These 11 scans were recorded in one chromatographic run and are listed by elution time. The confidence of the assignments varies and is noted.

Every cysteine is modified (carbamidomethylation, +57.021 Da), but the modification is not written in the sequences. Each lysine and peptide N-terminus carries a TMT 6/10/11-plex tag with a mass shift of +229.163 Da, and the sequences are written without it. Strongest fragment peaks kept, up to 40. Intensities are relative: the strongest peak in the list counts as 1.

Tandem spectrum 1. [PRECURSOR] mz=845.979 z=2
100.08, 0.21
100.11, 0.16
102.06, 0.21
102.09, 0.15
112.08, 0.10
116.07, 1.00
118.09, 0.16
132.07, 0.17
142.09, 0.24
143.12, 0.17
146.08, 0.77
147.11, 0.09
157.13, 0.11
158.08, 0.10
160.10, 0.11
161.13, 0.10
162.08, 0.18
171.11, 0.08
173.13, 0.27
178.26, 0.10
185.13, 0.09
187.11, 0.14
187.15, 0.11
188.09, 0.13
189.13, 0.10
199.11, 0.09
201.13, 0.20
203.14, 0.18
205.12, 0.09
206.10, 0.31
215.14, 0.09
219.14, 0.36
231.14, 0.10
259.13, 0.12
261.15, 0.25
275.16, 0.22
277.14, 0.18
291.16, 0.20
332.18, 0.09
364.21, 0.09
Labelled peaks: none
Match: not identified

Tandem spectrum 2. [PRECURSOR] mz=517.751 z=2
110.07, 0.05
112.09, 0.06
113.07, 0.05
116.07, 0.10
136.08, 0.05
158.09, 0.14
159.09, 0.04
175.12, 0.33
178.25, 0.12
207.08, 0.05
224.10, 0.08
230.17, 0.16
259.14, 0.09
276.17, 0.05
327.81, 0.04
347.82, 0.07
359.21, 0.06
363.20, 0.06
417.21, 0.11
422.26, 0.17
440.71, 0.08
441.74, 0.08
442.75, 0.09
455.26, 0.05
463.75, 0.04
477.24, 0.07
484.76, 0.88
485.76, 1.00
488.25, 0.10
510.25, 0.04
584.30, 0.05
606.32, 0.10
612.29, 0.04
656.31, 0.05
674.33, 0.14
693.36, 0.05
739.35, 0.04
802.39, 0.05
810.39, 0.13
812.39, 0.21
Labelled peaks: none
Match: no peptide assigned

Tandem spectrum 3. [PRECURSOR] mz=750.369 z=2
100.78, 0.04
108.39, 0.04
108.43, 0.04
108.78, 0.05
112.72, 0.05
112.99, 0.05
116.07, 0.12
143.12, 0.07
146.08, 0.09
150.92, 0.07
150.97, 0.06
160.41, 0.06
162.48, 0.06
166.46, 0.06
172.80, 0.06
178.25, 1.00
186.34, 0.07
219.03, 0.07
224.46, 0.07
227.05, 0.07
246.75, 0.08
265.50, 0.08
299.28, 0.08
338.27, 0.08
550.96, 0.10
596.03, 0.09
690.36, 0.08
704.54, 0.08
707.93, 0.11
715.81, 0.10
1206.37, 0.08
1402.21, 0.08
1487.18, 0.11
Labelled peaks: none
Match: unassigned

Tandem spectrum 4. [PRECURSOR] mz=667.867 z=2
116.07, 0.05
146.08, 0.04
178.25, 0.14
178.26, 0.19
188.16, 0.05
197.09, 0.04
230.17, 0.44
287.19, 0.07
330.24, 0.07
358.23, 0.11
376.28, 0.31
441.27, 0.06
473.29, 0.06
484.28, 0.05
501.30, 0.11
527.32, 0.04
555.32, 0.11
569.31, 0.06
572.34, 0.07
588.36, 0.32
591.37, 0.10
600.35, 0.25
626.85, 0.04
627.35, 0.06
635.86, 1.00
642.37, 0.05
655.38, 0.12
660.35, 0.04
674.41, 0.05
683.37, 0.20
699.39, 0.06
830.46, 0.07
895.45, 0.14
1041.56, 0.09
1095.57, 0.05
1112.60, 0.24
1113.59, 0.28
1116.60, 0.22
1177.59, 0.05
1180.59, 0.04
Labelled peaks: y1 376.28, y3 588.36, y5 830.46, b1 287.19, b2 358.23, y2-H2O 473.29, y4-NH3 699.39, b3-CH4SO 441.27, b4-CH4SO 555.32, b5-CH4SO 683.37, b7-CH4SO 895.45, a2 330.24, p-CH4SO 2+ 635.86, tag ion 230.17
Match: GAM[Oxidation]NQPDK
ID confidence: leaning

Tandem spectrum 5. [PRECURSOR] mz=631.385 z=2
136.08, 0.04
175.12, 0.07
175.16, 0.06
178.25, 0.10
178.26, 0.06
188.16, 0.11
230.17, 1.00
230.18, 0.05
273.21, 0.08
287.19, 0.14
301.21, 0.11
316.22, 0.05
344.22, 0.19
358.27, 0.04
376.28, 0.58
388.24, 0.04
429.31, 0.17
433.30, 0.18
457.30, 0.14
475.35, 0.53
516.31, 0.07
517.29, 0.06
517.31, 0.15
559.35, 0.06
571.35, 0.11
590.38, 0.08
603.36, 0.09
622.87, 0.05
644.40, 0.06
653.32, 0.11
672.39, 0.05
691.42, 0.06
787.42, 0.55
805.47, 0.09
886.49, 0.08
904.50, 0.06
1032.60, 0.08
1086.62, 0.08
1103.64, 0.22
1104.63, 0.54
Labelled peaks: y1 376.28, y4 691.42, y5 805.47, b1 287.19, b2 344.22, b3 457.30, b4 571.35, b7 886.49, y1-H2O 358.27, a2 316.22, a3 429.31, p-NH3 2+ 622.87, tag ion 230.17
Match: GGLNSIDK
ID confidence: leaning

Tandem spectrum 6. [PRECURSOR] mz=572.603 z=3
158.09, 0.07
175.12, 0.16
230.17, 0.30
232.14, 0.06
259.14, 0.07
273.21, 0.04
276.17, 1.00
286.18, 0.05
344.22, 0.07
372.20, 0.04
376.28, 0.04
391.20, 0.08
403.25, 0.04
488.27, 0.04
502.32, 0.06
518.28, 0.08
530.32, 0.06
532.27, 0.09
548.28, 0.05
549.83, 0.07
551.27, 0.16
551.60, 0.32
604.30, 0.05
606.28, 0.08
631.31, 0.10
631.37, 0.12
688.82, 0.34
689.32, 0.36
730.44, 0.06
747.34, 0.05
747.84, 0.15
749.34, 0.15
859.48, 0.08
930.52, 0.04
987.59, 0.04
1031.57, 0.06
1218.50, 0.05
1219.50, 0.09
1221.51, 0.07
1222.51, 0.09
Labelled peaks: none
Match: no peptide assigned

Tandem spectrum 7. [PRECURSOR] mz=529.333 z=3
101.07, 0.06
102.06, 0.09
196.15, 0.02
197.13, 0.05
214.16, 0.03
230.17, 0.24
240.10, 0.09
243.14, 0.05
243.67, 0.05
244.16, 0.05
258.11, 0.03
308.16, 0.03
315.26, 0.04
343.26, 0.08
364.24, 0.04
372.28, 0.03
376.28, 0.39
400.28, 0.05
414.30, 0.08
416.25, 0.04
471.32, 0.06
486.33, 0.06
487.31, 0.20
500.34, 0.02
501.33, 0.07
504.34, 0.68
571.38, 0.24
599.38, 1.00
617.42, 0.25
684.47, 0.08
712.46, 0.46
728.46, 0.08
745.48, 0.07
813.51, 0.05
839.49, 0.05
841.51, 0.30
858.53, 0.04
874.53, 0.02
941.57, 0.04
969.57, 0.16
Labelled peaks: y1 376.28, y2 504.34, y3 617.42, y4 745.48, y5 874.53, b1 343.26, b2 414.30, b3 471.32, b5 599.38, b6 712.46, b7 841.51, b8 969.57, y2-H2O 486.33, y2-NH3 487.31, y2-NH3 2+ 244.16, y4-NH3 728.46, a1 315.26, a5 571.38, a6 684.47, a7 813.51, a8 941.57, internal EQ-H2O 240.10, internal LE 243.14, internal EQ 258.11, imm. Q 101.07, imm. E 102.06, tag ion 230.17
Match: LAGGALEQIQK
ID confidence: confident

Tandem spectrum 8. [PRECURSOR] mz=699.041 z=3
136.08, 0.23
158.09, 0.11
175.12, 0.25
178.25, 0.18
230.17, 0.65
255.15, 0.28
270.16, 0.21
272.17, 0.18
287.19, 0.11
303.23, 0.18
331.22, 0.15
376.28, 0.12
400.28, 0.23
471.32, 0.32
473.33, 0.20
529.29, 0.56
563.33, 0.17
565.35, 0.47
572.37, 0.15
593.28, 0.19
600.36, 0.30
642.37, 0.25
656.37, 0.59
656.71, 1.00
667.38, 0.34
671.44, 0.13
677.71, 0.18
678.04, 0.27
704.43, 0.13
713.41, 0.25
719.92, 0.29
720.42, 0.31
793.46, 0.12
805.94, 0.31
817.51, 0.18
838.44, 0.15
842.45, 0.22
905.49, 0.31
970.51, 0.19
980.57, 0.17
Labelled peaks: none
Match: no peptide assigned

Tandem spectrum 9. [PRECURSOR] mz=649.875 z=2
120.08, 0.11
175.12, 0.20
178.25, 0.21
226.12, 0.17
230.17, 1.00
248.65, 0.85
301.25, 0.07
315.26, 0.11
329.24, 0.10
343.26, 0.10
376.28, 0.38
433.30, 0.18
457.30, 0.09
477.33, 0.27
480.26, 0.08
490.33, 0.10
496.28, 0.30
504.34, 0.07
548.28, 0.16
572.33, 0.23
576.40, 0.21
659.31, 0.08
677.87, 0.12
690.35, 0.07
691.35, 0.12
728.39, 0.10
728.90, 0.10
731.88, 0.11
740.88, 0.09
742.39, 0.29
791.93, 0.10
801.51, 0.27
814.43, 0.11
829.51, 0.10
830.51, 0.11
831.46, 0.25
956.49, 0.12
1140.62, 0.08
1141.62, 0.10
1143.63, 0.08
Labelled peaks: y1 175.12, y4 480.26, y8 956.49, b1 343.26, b2 490.33, a1 315.26, imm. F 120.08, tag ion 230.17
Match: IFVTEGTFR
ID confidence: leaning

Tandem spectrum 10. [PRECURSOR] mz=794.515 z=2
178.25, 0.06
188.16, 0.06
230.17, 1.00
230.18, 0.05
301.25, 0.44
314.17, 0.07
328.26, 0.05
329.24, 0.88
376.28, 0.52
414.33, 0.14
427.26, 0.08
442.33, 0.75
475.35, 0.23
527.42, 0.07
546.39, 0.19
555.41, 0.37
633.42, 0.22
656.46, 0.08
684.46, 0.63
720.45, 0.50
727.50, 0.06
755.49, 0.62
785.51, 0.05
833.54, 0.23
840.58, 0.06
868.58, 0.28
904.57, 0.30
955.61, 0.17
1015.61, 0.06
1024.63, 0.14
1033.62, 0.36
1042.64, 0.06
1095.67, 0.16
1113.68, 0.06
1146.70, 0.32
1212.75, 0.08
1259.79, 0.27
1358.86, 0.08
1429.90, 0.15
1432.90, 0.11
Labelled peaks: y1 376.28, y2 475.35, y3 546.39, y4 633.42, y5 720.45, y6 833.54, y7 904.57, y8 1033.62, y9 1146.70, y10 1259.79, b1 329.24, b2 442.33, b3 555.41, b4 684.46, b5 755.49, b6 868.58, b7 955.61, b8 1042.64, b9 1113.68, b10 1212.75, y8-H2O 1015.61, b8-H2O 1024.63, b9-H2O 1095.67, a1 301.25, a2 414.33, a3 527.42, a4 656.46, a5 727.50, a6 840.58, p-H2O 2+ 785.51, internal IEA 314.17, internal IIEA 427.26, tag ion 230.17
Match: VIIEAISSAVK
ID confidence: confident

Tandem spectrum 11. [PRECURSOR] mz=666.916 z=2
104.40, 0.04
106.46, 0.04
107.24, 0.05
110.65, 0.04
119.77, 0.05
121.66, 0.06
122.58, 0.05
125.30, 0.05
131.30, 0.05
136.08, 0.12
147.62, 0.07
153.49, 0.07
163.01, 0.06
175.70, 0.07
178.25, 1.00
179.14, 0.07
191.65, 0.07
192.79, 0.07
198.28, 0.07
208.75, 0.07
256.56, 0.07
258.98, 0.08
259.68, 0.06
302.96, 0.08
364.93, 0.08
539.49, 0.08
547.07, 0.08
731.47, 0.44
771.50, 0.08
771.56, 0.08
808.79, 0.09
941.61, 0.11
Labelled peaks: none
Match: unknown

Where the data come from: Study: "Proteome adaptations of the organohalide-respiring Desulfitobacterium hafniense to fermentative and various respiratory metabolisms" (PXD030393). In terms of species, the sample is from Desulfitobacterium hafniense DCB-2. Sample details: strain: DCB-2; material: cells; extract: OFF-Gel peptide fraction; fraction: 07. Cleavage enzyme: trypsin. Precursors were fragmented using HCD; instrument: Orbitrap Fusion Lumos.